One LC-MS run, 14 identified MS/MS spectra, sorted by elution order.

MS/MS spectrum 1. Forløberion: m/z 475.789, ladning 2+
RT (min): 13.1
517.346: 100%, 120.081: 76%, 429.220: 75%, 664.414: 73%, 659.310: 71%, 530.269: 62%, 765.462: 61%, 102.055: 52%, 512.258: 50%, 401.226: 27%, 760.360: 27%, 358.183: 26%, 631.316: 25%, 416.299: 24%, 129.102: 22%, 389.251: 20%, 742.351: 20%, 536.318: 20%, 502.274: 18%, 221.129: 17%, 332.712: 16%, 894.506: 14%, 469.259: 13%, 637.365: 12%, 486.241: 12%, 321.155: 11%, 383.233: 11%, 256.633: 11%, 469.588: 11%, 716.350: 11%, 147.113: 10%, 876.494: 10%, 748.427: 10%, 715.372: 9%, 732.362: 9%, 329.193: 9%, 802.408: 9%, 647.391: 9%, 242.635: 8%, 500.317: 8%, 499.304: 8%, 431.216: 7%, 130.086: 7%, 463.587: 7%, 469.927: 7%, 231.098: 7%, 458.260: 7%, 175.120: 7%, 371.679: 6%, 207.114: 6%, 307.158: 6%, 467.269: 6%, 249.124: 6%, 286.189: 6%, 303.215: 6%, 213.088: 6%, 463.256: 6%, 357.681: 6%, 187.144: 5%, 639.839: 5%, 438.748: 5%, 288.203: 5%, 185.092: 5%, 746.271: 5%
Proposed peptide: KGTLYLQK, 85%
Ion assignments: y_5 664.414, y_6 765.462, y_1-H2O 129.102, y_6^2+ 383.233, y_1 147.113, y_6-NH3 748.427, y_1-NH3 130.086, precursor-NH3^2+ 467.269

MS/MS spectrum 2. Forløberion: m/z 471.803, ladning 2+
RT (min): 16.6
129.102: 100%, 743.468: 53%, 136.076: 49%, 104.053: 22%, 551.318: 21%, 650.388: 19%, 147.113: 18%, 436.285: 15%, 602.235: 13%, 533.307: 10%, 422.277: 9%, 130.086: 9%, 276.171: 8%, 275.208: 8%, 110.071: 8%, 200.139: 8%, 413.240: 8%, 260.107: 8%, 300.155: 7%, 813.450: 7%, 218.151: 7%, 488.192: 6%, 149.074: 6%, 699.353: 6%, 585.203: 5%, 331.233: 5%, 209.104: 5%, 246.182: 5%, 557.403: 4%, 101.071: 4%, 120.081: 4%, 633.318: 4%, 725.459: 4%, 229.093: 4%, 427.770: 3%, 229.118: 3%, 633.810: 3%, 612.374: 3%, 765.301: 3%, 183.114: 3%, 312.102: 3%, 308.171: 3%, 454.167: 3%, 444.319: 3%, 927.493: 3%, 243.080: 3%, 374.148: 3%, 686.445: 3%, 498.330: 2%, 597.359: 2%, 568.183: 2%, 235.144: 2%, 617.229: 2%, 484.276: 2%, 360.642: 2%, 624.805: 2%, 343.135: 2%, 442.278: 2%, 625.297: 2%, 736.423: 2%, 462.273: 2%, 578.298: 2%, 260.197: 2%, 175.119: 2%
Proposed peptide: AKGELLLAK, 99%
Ion assignments: y_1-H2O 129.102, y_7 743.468, y_1 147.113, y_8^2+ 436.285, y_1-NH3 130.086, b_2 200.139, int GELL 413.240, int GEL 300.155, y_2 218.151, y_3 331.233, y_5 557.403, b_7 725.459, y_8-NH3^2+ 427.770, b_6 612.374, b_2-NH3 183.114, y_4 444.319, y_6 686.445
Apparently also in the isolation window: MQNNNYVEFKK, charge 3, m/z 472.23; its peaks: b_2 260.107, y_2 275.208, b_3 374.148, y_3 422.277, b_4 488.192, y_4 551.318, b_5 602.235, y_5 650.388, b_6 765.301, y_6 813.450, y_7 927.493

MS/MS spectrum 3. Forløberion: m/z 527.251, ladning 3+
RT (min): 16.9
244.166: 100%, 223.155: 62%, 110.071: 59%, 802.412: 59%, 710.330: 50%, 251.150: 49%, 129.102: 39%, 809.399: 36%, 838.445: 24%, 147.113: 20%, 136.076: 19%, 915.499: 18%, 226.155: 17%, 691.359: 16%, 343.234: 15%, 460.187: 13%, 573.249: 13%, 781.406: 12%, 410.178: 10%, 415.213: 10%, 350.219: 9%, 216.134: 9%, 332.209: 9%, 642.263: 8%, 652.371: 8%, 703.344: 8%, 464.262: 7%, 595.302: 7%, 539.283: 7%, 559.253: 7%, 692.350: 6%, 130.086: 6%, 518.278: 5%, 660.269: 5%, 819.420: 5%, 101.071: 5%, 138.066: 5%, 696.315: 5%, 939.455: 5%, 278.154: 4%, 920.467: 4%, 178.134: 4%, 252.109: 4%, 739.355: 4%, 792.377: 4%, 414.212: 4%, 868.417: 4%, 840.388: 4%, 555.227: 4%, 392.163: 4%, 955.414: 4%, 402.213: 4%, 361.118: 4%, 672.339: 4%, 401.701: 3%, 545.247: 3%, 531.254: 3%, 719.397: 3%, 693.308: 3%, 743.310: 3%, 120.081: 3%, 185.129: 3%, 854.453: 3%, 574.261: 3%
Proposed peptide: HNGTYSTQYLHMK, 99%
Ion assignments: H immonium 110.071, y_1-H2O 129.102, y_1 147.113, Y immonium 136.076, y_5 691.359, b_5 573.249, b_4 410.178, y_3 415.213, b_6-H2O 642.263, y_1-NH3 130.086, b_6 660.269, y_6 819.420, Q immonium 101.071, y_2 278.154, y_7 920.467, b_2 252.109, int YLH 414.212, b_5-H2O 555.227, y_6-NH3^2+ 401.701, a_5 545.247, b_7-H2O 743.310, b_10-H2O^2+ 574.261

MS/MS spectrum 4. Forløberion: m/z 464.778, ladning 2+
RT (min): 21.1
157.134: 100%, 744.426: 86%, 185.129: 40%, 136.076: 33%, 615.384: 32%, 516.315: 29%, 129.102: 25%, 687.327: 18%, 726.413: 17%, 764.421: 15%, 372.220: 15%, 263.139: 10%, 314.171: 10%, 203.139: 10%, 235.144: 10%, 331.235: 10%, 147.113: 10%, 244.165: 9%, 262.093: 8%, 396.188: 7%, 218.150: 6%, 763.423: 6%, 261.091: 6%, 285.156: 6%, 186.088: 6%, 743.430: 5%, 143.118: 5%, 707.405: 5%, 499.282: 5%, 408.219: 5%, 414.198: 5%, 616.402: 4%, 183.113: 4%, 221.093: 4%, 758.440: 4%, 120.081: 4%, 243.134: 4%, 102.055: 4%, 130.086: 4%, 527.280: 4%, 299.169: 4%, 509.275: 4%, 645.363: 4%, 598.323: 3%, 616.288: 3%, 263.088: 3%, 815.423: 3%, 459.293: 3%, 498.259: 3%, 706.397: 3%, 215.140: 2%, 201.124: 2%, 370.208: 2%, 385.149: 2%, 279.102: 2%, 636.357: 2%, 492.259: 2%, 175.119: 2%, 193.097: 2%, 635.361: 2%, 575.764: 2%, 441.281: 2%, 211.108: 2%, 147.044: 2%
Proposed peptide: AIEVGQLAK, 99%
Ion assignments: a_2 157.134, y_7 744.426, b_2 185.129, y_6 615.384, y_5 516.315, y_1-H2O 129.102, y_7-H2O 726.413, b_3 314.171, y_3 331.235, y_1 147.113, y_2 218.150, int VGQ 285.156, int GQ 186.088, int EVGQ 414.198, int IE 243.134, E immonium 102.055, y_1-NH3 130.086, b_6 598.323, y_4 459.293, int IE-CO 215.140, y_2-NH3 201.124, int GQLA 370.208, y_4-H2O 441.281

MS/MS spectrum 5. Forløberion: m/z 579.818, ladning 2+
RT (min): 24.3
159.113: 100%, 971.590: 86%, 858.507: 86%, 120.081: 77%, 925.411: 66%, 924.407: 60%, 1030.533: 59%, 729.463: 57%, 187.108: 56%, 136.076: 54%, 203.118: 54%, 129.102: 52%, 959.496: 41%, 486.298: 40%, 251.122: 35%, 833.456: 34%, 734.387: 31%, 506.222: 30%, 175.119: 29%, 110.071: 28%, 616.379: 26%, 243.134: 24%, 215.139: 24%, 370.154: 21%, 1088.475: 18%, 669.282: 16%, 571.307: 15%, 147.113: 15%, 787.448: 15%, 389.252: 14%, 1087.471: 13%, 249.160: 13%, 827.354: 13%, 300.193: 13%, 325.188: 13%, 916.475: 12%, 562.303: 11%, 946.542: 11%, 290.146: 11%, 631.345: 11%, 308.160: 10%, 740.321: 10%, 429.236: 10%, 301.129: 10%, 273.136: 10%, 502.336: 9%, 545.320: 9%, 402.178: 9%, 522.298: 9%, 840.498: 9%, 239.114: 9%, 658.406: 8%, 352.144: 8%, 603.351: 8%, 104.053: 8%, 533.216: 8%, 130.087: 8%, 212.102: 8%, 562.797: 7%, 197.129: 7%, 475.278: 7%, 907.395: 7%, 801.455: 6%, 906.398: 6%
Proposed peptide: KAGDEIWIAR, 90%
Ion assignments: y_9 1030.533, y_8 959.496, b_5^2+ 251.122, y_1 175.119, precursor-NH3^2+ 571.307, y_6 787.448, y_4 545.320, y_5 658.406
Apparently also in the isolation window: FMMTHYPSAYSEDR, charge 3, m/z 578.91; its peaks: y_2 290.146, y_4 506.222, y_5 669.282, y_6 740.321, y_7 827.354, y_8 924.407, y_9 1087.471

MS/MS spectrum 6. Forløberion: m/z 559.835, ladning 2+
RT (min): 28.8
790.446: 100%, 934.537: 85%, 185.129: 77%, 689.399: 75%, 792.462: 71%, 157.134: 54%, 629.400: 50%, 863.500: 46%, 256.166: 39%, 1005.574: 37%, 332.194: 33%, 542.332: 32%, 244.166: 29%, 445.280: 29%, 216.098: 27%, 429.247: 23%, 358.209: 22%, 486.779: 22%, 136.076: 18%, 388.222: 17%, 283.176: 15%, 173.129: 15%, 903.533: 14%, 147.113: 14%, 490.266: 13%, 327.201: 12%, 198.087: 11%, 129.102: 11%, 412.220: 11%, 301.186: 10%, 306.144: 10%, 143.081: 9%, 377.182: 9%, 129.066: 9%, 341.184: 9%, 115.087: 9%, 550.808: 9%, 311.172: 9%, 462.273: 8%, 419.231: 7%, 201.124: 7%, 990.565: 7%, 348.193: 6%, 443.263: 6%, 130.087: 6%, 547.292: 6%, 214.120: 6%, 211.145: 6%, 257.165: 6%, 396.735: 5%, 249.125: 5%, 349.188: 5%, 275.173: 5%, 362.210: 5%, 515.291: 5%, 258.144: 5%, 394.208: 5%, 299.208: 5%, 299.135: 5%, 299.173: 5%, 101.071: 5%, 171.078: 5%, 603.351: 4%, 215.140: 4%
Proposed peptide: LAAAYALIGQK, 99%
Ion assignments: y_9 934.537, b_2 185.129, y_7 792.462, a_2 157.134, y_6 629.400, y_8 863.500, b_3 256.166, y_10 1005.574, y_3 332.194, y_4 445.280, Y immonium 136.076, y_7-NH3^2+ 388.222, y_1 147.113, b_5 490.266, b_4 327.201, y_1-H2O 129.102, int AAY 306.144, int AA 143.081, int AAAY 377.182, int AA-CO 115.087, a_5 462.273, int AYAL 419.231, int YAL 348.193, y_1-NH3 130.087, int AAA 214.120, y_7^2+ 396.735, y_2 275.173, y_2-NH3 258.144, a_4 299.208, int IGQ 299.173, Q immonium 101.071

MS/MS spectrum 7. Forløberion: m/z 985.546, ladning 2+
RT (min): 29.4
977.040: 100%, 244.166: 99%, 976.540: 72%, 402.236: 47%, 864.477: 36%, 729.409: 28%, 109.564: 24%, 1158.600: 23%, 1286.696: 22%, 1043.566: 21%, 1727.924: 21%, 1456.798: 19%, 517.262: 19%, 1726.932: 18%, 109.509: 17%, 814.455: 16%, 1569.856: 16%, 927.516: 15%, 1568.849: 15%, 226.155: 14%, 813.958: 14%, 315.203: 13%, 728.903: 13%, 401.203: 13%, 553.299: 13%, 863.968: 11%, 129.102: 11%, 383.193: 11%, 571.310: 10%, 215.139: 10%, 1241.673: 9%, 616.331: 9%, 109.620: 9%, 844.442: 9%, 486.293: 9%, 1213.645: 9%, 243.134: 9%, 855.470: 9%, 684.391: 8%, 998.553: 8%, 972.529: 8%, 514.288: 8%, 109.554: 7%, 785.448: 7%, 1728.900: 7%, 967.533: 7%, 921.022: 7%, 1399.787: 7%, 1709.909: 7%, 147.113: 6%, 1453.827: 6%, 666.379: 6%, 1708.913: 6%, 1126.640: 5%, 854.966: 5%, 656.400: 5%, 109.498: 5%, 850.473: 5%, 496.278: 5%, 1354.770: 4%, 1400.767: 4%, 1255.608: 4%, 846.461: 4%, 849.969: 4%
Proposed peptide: ELTGLGLKDAKDIVDSAPK, 99%
Ion assignments: precursor-NH3^2+ 977.040, y_2 244.166, precursor-H2O^2+ 976.540, y_4 402.236, y_17^2+ 864.477, y_7 729.409, y_11 1158.600, y_12 1286.696, y_10 1043.566, b_17 iso1 1727.924, y_14 1456.798, y_5 517.262, b_17 1726.932, y_16^2+ iso1 814.455, b_15 iso1 1569.856, b_9 927.516, b_15 1568.849, y_2-H2O 226.155, y_16^2+ 813.958, y_3 315.203, y_14^2+ 728.903, b_4 401.203, b_6-H2O 553.299, b_17^2+ 863.968, y_1-H2O 129.102, b_4-H2O 383.193, b_6 571.310, a_2 215.139, b_12 1241.673, y_6 616.331, y_8 844.442, a_5 486.293, b_2 243.134, y_17-H2O^2+ 855.470, b_7 684.391, b_10 998.553, y_9 972.529, b_5 514.288, y_15^2+ 785.448, y_18^2+ 921.022, y_13 1399.787, b_17-NH3 1709.909, y_1 147.113, b_14 1453.827, b_7-H2O 666.379, b_17-H2O 1708.913, b_11 1126.640, b_17-H2O^2+ 854.966, a_7 656.400, b_5-H2O 496.278, b_13 1354.770

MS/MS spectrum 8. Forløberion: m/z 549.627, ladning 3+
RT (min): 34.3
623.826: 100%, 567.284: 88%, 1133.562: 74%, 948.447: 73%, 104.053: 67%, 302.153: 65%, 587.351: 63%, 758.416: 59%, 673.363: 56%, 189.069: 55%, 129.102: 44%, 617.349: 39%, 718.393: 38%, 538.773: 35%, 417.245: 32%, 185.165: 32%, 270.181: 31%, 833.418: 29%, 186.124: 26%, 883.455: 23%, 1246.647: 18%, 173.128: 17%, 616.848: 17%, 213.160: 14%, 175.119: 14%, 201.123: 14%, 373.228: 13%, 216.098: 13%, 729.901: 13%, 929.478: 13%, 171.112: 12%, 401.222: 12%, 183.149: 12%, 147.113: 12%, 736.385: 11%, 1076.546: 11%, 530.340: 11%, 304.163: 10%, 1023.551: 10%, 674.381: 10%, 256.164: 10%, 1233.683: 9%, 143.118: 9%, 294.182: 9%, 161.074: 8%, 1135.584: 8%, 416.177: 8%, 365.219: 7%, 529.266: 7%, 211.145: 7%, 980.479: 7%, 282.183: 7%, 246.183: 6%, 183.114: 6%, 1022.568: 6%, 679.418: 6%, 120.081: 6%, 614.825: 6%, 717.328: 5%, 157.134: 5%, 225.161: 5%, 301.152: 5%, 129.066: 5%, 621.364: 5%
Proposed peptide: MGLVIGKDDMGLLER, 99%
Ion assignments: y_11^2+ 623.826, y_10^2+ 567.284, y_10 1133.562, y_8 948.447, M immonium 104.053, b_3 302.153, y_5 587.351, y_14^2+ 758.416, y_12^2+ 673.363, b_2 189.069, y_6 718.393, y_9^2+ 538.773, y_3 417.245, int LV-CO 185.165, int GLV 270.181, y_7 833.418, int GK 186.124, y_11 1246.647, int LV 213.160, y_1 175.119, a_4 373.228, y_13^2+ 729.901, b_9 929.478, int GL 171.112, b_4 401.222, y_9 1076.546, y_2 304.163, int GL-CO 143.118, y_5^2+ 294.182, a_2 161.074, int GKDD 416.177, y_11-H2O^2+ 614.825, int GKD 301.152

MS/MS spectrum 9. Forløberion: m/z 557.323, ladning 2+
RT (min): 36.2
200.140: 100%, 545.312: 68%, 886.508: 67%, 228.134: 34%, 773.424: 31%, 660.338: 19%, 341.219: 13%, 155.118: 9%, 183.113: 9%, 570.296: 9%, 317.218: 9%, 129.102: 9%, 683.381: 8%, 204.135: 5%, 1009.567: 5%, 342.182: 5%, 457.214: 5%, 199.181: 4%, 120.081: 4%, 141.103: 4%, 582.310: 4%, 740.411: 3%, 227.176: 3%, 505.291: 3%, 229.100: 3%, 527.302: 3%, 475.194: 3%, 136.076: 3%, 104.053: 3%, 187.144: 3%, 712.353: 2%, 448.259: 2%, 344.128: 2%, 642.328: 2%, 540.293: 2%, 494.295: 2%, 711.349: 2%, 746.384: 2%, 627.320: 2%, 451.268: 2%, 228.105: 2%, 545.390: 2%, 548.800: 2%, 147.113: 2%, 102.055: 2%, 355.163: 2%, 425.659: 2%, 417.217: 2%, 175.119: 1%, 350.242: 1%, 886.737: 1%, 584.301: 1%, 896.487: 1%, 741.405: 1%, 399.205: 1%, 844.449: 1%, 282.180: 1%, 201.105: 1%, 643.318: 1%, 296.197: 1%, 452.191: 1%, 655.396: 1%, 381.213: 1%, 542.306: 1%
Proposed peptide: NILLDPMLGK, 99%
Ion assignments: a_2 200.140, y_5 545.312, y_8 886.508, b_2 228.134, y_7 773.424, y_6 660.338, b_3 341.219, y_3 317.218, y_1-H2O 129.102, y_2 204.135, int PML 342.182, int LDPM 457.214, int IL-CO 199.181, int IL 227.176, int PM 229.100, M immonium 104.053, y_4 448.259, int DPM 344.128, y_6-H2O 642.328, y_1 147.113, int PMLG 399.205, int PM-CO 201.105, y_6-NH3 643.318

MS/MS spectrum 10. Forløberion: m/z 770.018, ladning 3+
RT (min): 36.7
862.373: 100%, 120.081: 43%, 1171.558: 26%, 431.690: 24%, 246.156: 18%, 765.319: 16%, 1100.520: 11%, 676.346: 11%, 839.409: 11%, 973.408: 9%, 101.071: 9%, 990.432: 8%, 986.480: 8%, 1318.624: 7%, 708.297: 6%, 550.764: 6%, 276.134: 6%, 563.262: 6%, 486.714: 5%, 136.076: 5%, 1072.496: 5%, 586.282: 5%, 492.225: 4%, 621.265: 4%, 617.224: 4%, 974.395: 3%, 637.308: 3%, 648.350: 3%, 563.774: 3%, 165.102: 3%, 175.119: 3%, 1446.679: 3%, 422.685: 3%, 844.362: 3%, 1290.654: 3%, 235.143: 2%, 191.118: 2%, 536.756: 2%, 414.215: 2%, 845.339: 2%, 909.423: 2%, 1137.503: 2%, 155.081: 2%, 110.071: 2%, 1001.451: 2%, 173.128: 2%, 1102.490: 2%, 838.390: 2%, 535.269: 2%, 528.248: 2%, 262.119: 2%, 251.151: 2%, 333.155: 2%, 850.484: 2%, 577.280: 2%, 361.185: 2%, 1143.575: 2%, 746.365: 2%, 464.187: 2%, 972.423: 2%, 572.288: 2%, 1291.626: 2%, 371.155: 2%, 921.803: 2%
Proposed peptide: VYYHLYFNAFQPGSEMDAR, 90%
Ion assignments: y_8 862.373, F immonium 120.081, b_9 1171.558, y_8^2+ 431.690, y_2 246.156, y_7 765.319, b_8 1100.520, b_5 676.346, b_6 839.409, y_9-NH3 973.408, Q immonium 101.071, y_9 990.432, b_7 986.480, b_10 1318.624, y_6 708.297, b_8^2+ 550.764, int FQ 276.134, b_4 563.262, y_9-H2O^2+ 486.714, Y immonium 136.076, b_9^2+ 586.282, y_4 492.225, y_5 621.265, int PGSEMD 617.224, a_5 648.350, y_1 175.119, b_11 1446.679, y_8-H2O^2+ 422.685, y_8-H2O 844.362, a_2 235.143, int YHL 414.215, y_8-NH3 845.339, y_10 1137.503, int PG 155.081, H immonium 110.071, a_4 535.269, int FN 262.119, int HL 251.151, int FNA 333.155, b_9-H2O^2+ 577.280, y_3 361.185, y_9-H2O 972.423, int PGSE 371.155

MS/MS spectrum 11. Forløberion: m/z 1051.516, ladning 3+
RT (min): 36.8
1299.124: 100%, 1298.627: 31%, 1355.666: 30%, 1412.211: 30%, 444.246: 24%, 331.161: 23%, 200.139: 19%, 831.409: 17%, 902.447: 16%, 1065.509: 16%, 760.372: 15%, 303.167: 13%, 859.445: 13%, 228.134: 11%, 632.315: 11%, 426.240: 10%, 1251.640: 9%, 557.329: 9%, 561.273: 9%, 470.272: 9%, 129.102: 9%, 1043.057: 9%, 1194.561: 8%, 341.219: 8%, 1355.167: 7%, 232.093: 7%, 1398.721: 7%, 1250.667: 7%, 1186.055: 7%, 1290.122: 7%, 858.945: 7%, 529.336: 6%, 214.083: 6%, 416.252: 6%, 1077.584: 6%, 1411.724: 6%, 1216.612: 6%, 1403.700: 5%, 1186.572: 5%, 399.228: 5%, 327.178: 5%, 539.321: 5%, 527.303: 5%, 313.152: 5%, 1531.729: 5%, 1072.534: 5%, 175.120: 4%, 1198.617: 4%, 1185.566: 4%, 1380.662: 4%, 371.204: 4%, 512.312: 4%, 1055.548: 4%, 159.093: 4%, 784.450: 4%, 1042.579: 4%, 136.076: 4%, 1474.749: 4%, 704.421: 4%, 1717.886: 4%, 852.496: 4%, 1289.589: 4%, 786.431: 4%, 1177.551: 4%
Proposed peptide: SSGVILPEYRLPTETEWEYAAQANQGSR, 90%
Ion assignments: y_22^2+ 1298.627, b_5 444.246, b_4 331.161, y_8 831.409, y_9 902.447, y_10 1065.509, y_7 760.372, a_4 303.167, y_6 632.315, b_5-H2O 426.240, b_6 557.329, y_5 561.273, y_11 1194.561, y_23^2+ 1355.167, b_3 232.093, a_6 529.336, b_3-H2O 214.083, a_5 416.252, b_6-H2O 539.321, b_4-H2O 313.152, y_1 175.120, y_20^2+ 1185.566, W immonium 159.093, Y immonium 136.076, y_22-H2O^2+ 1289.589

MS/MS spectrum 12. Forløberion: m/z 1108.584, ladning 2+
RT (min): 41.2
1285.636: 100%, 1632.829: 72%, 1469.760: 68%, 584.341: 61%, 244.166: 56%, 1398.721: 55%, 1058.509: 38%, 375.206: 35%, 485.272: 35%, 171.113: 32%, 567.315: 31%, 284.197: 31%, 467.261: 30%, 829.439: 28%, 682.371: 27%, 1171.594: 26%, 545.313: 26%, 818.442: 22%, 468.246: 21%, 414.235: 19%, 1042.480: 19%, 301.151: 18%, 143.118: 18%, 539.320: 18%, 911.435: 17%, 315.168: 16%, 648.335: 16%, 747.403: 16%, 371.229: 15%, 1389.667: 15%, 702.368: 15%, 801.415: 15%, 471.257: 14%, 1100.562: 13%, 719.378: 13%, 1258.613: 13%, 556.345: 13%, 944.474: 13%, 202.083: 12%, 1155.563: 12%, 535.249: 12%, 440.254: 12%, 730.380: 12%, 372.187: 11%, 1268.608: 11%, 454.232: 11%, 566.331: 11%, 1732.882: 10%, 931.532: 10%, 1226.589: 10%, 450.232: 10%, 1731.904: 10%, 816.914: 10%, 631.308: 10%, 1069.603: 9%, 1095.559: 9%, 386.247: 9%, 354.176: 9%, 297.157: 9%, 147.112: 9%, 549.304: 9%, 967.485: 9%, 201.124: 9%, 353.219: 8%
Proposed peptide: AVLSNVYAINLNDFHGIMPK, 99%
Ion assignments: y_11 1285.636, y_14 1632.829, y_13 1469.760, b_6 584.341, y_2 244.166, y_12 1398.721, y_9 1058.509, y_3 375.206, b_5 485.272, b_2 171.113, b_6-NH3 567.315, b_3 284.197, b_5-H2O 467.261, y_7 829.439, y_6 682.371, y_10 1171.594, y_5 545.313, b_8 818.442, b_5-NH3 468.246, int VLSN 414.235, int SNV 301.151, a_2 143.118, int LSN 315.168, b_7 747.403, b_4 371.229, b_8-NH3 801.415, a_6 556.345, y_8 944.474, int SN 202.083, b_7-NH3 730.380, y_11-NH3 1268.608, b_6-H2O 566.331, b_9 931.532, y_15 1731.904, y_14^2+ 816.914, int LSN-H2O 297.157, y_1 147.112, int LS 201.124, b_4-H2O 353.219

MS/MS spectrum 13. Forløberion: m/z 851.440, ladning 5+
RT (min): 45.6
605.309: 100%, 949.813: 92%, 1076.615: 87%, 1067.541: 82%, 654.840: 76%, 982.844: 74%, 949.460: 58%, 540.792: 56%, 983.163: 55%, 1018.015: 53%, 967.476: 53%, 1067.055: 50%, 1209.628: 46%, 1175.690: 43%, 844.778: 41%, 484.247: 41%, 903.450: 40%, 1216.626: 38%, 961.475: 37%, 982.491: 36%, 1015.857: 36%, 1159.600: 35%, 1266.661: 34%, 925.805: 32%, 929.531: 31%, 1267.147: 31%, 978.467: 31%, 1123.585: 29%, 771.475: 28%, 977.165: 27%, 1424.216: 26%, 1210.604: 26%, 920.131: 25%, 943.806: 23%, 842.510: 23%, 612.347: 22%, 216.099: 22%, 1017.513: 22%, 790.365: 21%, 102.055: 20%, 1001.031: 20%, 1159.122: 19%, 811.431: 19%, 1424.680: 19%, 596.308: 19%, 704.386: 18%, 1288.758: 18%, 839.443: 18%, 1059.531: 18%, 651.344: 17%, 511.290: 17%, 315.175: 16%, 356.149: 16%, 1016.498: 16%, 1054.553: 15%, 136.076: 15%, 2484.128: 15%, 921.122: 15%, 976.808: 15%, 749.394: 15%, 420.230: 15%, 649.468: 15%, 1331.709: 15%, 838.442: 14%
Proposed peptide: GTRPLSPEELEVVANETNAIVLDVRHQNEYVEEHIPR, 90%
Ion assignments: b_11^2+ 605.309, b_12^2+ 654.840, y_24^3+ 949.460, b_10^2+ 540.792, b_9 967.476, y_17^2+ 1067.055, b_11 1209.628, y_21^3+ 844.778, b_9^2+ 484.247, y_14^2+ 903.450, y_25^3+ 982.491, y_21^2+ 1266.661, y_23^3+ 925.805, y_18^2+ 1123.585, b_6 612.347, int TN 216.099, y_16^2+ 1017.513, E immonium 102.055, y_19^2+ 1159.122, b_11-H2O^2+ 596.308, b_13^2+ 704.386, b_3 315.175, Y immonium 136.076, y_18^3+ 749.394, b_8 838.442

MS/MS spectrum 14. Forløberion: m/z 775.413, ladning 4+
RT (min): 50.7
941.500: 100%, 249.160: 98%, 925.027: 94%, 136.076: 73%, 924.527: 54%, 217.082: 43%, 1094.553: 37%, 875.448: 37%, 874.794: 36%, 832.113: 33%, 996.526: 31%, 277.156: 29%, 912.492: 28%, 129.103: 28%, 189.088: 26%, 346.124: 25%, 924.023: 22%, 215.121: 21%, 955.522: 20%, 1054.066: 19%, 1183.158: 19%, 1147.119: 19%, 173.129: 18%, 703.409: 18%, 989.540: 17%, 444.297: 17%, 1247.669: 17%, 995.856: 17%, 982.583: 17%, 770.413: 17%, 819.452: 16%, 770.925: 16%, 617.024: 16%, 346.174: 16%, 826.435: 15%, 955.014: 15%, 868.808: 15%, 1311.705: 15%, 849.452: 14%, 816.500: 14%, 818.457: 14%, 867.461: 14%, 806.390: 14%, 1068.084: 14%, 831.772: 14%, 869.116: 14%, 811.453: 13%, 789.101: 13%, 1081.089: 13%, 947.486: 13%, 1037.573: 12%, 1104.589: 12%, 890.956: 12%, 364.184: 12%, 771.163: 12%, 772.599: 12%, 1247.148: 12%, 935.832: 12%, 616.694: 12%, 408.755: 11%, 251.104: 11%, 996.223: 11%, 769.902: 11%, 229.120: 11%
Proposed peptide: LYSLEEASALIKEITNTKFDSSVDVAVR, 99%
Ion assignments: y_26^3+ 941.500, a_2 249.160, Y immonium 136.076, y_10 1094.553, y_24^3+ 874.794, y_23^3+ iso1 832.113, b_2 277.156, y_25^3+ 912.492, y_17^2+ iso1 955.522, y_21^2+ 1147.119, y_4 444.297, y_27^3+ 995.856, b_3-H2O 346.174, y_15^2+ 826.435, y_17^2+ 955.014, y_24^2+ 1311.705, b_7 806.390, y_19^2+ 1068.084, y_23^3+ 831.772, y_9 947.486, y_16^2+ 890.956, b_3 364.184, precursor-NH3^4+ 771.163, y_23^2+ 1247.148, int YS 251.104, y_14^2+ 769.902

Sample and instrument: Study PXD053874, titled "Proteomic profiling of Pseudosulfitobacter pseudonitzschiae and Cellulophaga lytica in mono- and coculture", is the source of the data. Species in the dataset: Cellulophaga lytica and Pseudosulfitobacter pseudonitzschiae. The sample: material: cells from agar colonies; medium: RMAR agar (1.2% agar). Proteins were subjected to digestion with trypsin. Tandem mass spectra were obtained on Orbitrap Exploris 480 by means of HCD fragmentation.